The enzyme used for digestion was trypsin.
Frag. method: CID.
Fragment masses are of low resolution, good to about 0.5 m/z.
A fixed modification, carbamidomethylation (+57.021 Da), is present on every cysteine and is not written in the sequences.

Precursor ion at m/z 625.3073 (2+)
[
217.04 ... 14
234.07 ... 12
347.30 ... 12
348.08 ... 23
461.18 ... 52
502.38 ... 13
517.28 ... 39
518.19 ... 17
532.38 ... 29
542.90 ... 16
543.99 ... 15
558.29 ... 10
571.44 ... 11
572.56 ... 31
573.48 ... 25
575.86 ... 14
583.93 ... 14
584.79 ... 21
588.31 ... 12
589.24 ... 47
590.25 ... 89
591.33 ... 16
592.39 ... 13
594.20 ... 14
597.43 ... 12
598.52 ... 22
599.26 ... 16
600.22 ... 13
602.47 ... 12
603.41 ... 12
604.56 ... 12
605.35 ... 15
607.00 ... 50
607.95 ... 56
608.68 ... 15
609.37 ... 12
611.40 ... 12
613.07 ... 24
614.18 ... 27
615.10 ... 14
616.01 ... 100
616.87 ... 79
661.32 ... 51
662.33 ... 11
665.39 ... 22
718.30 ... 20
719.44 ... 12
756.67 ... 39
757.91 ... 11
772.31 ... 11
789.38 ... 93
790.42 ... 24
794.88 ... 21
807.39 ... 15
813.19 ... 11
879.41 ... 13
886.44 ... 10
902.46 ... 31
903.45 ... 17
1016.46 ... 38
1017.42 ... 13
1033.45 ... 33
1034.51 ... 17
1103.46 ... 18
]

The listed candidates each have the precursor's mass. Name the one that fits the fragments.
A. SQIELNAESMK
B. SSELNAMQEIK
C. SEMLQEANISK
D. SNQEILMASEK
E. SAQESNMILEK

SEMLQEANISK, labeled C. Matched fragment ions of the b and y series: 6 for A, 4 for B, 15 for C, 3 for D and 3 for E.

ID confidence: confident, 99%
Ions assigned:
* 616.01 = prec-H2O(2+)
* 789.38 = y7
* 461.18 = b4 or y4
* 661.32 = y6
* 589.24 = b5
* 517.28 = y9(2+)
* 1016.46 = b9
* 1033.45 = y9
* 902.46 = y8
* 532.38 = y5
* 790.42 = y7 iso1
* 348.08 = b3
* 718.30 = b6
* 1103.46 = b10
* 1034.51 = y9 iso1
* 217.04 = b2
* 1017.42 = b9 iso1
* 347.30 = y3
* 234.07 = y2
* 719.44 = b6 iso1
* 772.31 = b7-NH3 or y7-NH3
* 662.33 = y6 iso1